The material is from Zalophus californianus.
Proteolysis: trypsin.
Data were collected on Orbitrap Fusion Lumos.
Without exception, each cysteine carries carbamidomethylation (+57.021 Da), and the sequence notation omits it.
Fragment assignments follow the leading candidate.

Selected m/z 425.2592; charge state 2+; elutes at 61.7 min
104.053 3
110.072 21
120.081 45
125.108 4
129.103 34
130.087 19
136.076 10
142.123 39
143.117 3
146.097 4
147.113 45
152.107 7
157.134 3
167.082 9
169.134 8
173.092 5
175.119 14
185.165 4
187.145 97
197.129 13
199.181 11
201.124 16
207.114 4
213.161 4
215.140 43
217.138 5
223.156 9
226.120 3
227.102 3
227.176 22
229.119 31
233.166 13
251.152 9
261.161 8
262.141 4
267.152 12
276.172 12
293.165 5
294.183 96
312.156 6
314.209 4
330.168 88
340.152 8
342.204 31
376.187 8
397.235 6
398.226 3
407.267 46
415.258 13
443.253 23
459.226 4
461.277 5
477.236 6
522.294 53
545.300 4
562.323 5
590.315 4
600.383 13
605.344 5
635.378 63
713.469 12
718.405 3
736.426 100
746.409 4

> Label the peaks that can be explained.
120.08  imm F
129.10  y1-H2O
130.09  y1-NH3
147.11  y1
187.15  a2
197.13  b2-H2O
201.12  internal ID-CO
215.14  b2
229.12  internal ID
233.17  internal LF-CO
261.16  internal LF
276.17  y2-H2O
294.18  y2
312.16  internal TID-H2O
330.17  internal TID
342.20  internal IDL
376.19  internal DLF
407.27  y3
415.26  a4
443.25  b4
522.29  y4
635.38  y5
736.43  y6

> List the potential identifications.
- ITIDLFK (prob. 0.99)